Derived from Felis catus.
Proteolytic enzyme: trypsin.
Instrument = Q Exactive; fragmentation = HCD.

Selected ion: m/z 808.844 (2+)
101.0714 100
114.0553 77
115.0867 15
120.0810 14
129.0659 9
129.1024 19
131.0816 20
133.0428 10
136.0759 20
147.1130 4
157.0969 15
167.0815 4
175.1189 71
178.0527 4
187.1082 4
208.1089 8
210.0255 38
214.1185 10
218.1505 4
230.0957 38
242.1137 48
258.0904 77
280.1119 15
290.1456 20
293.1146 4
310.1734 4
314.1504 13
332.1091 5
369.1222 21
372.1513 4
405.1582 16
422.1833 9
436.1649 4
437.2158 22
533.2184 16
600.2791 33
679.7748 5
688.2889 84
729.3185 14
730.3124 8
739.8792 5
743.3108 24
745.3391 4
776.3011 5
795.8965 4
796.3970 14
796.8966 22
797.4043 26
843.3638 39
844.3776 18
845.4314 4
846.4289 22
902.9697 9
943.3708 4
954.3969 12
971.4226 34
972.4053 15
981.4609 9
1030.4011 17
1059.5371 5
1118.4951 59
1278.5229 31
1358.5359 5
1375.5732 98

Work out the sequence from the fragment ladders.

For the precursor at m/z 808.844 in charge state 2+, the neutral mass is 1615.673 Da.

y-ion ladder, read starting at the C-terminus, from H2O plus a proton (19.018):
y1 175.1189: +156.1011 = R
y2 290.1456: +115.0267 = D
y3 437.2158: +147.0702 = F
y4 600.2791: +163.0633 = Y
y5 729.3185: +129.0394 = E
y6 843.3638: +114.0453 = N
y7 971.4226: +128.0588 = Q
y8 1118.4951: +147.0725 = F
y9 1278.5229: +160.0278 = C(+57.02)
y10 1375.5732: +97.0503 = P
Between the last y ion and the whole peptide (MH+): 241.11 = an unread stretch

b ladder from the N-terminus, baseline proton = 1.007:
b1 114.0553: +113.0480 = A with the terminal +42.01
b2 242.1137: +128.0584 = Q

Peptide match [Acetyl]-AQPC[Carbamidomethyl]FQNEYFDR; calc. mass 1615.673 Da.

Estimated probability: 0.99
Fragment matches: y1+ (175.1189); y2+ (290.1456); y3+ (437.2158); y4+ (600.2791); y5+ (729.3185); y6+ (843.3638); y6++ (422.1833); y7+ (971.4226); y8+ (1118.4951); y9+ (1278.5229); y10+ (1375.5732); y10++ (688.2889); b1+ (114.0553); b2+ (242.1137); y7-NH3+ (954.3969); y10-NH3+ (1358.5359); y10-NH3++ (679.7748); y11-H2O++ (743.3108); a2+ (214.1185); int. PC[Carbamidomethyl]-CO (230.0957); int. PC[Carbamidomethyl] (258.0904); int. EY (293.1146); int. QNE (372.1513); int. PC[Carbamidomethyl]F (405.1582); int. C[Carbamidomethyl]FQ (436.1649); int. QPC[Carbamidomethyl]F (533.2184); int. PC[Carbamidomethyl]FQNE (776.3011); imm. Q (101.0714); imm. F (120.0810); imm. C(cam) (133.0428); imm. Y (136.0759)